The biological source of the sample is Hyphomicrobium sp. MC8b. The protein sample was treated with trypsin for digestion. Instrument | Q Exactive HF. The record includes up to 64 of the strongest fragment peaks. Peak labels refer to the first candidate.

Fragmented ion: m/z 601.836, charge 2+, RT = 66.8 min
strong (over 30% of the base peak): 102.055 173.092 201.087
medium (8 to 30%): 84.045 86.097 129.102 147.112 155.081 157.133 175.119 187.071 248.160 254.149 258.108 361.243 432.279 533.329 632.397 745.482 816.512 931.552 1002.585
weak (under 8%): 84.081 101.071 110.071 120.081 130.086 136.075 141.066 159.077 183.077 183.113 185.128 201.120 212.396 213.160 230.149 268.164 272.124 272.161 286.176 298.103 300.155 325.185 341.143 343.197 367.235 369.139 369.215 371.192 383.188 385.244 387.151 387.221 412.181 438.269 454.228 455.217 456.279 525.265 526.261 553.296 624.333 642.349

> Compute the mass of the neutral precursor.
(m/z − 1.00728) × 2 = 1201.657 Da.

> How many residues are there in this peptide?
Number of residues: 12.

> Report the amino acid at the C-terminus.
K, lysine.

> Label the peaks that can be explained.
y1 +K at 147.112; y2 +T at 248.160; y3 +L at 361.243; y4 +A at 432.279; y5 +T at 533.329; y6 +V at 632.397; y7 +L at 745.482; y8 +A at 816.512; y9 +D at 931.552; y10 +A at 1002.585; b2 +AE at 201.087; b3 +A at 272.124; b4 +D at 387.151; y1-H2O at 129.102; y1-NH3 at 130.086; y2-H2O at 230.149; b2-H2O at 183.077; b4-H2O at 369.139; a2 at 173.092; internal-AL-CO at 157.133; internal-AD-CO at 159.077; internal-AL at 185.128; internal-AD at 187.071; internal-LV at 213.160; internal-VTA-H2O at 254.149; internal-ADA at 258.108; internal-TAL-H2O at 268.164; internal-VTA at 272.161; internal-TAL at 286.176; internal-DAL at 300.155; internal-ADAL at 371.192; internal-ALVT at 385.244; internal-TALT at 387.221; imm(E-H2O) at 84.045; imm(K-NH3) at 84.081; imm(L/I) at 86.097; imm(E) at 102.055

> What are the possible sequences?
AEADALVTALTK [0.99]

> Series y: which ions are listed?
y1, y2, y3, y4, y5, y6, y7, y8, y9 and y10.